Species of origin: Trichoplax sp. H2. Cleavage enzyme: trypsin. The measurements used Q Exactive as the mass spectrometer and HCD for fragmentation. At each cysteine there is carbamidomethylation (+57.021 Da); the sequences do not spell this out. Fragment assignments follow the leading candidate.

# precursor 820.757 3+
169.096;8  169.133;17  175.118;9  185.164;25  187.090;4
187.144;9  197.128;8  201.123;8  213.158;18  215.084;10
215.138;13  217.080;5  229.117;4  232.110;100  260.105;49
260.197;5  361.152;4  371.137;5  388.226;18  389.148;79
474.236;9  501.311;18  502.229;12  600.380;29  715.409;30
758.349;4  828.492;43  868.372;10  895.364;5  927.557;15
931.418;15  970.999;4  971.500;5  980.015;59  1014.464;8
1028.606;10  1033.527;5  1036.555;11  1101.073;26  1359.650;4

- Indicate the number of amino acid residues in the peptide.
  22 amino acid residues.

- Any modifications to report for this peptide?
  No modification to report.

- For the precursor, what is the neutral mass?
  Result 2459.249 Da; calc: (m/z − 1.00728) × 3.

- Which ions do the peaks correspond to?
  175.118: y1; 388.226: y4; 501.311: y5; 600.380: y6; 715.409: y7; 828.492: y8; 927.557: y9; 1028.606: y10; 980.015: y18^2+; 1036.555: y19^2+; 1101.073: y20^2+; 260.105: b2; 389.148: b3; 502.229: b4; 971.500: y18-17^2+; 371.137: b3-18; 758.349: b13-18^2+; 232.110: a2; 361.152: a3; 474.236: a4; 185.164: int. VL-28; 201.123: int. TV; 213.158: int. VL; 217.080: int. DT; 229.117: int. VE

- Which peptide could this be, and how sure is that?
  CVEIPYRGDINDTVLDVLGGVR, very strong, 99%

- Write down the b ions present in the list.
  b2, b3 and b4.